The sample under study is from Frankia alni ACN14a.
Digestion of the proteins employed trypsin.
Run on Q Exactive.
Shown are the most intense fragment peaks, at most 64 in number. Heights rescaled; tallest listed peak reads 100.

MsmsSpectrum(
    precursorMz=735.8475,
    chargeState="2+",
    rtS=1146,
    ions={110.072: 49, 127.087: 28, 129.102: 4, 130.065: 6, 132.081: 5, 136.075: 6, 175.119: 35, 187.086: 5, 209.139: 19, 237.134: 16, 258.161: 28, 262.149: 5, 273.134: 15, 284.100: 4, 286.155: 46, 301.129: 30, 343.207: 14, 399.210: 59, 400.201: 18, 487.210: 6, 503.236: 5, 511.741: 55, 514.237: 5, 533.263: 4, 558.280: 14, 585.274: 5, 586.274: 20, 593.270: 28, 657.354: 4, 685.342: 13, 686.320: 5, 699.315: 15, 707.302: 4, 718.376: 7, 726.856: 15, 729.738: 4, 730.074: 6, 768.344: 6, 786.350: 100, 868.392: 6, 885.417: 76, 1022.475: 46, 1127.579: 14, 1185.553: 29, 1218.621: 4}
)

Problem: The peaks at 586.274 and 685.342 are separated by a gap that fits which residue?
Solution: Gap: 99.068 | Match: valine (V) | Residue mass: 99.068

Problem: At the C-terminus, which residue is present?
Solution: R, arginine.

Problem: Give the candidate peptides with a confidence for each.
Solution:
* VWYHVSNADHSR, 0.99

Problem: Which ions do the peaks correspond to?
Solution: y1+ at 175.119, y2+ at 262.149, y3+ at 399.210, y4+ at 514.237, y5+ at 585.274, y6+ at 699.315, y7+ at 786.350, y8+ at 885.417, y9+ at 1022.475, y9++ at 511.741, y10++ at 593.270, y11++ at 686.320, b2+ at 286.155, b4+ at 586.274, b5+ at 685.342, y7-H2O+ at 768.344, y8-NH3+ at 868.392, a2+ at 258.161, a4+ at 558.280, a5+ at 657.354, internal-HV-CO at 209.139, internal-HV at 237.134, internal-YH-CO at 273.134, internal-YH at 301.129, internal-YHV at 400.201, internal-WYH at 487.210, imm(H) at 110.072, imm(Y) at 136.075

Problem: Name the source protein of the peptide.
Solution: Oxidoreductase (FRAAL5078, Q0RFM4), residues 413 to 424.

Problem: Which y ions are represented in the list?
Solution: y1, y2, y3, y4, y5, y6, y7, y8, y9, y10 and y11.